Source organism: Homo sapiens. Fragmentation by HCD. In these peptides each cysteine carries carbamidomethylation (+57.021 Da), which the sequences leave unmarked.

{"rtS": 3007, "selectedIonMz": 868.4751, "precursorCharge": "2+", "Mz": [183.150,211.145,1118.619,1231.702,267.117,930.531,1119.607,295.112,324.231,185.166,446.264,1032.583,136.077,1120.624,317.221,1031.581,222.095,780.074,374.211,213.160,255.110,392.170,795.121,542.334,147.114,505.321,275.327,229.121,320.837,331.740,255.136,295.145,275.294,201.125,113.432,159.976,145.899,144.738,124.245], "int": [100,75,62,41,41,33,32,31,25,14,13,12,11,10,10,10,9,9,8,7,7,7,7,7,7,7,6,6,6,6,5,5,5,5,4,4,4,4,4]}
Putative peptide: MYPILSTGNTVIEAVK
Match confidence: near certain, 99%
Mods: none | Formula: C78H130N18O24S | Monoisotopic mass: 1734.9226 Da | Precursor error: +7.5 ppm | Cleavages seen: 9 of 15 | Stretches of unproven order: M1-Y2, G8-I12, A14-V15
Matched peaks: y1 (147.114), y3 (317.221), y4 (446.264), y9 (930.531), y10 (1031.581), y11 (1118.619), y12 (1231.702), b2 (295.112), b3 (392.170), a2 (267.117), internal PI-CO (183.150), internal VI-CO (185.166), internal LS (201.125), internal PI (211.145), internal VI (213.160), internal PIL (324.231), internal YPI (374.211), Y immonium (136.077), y10 13C (1032.583)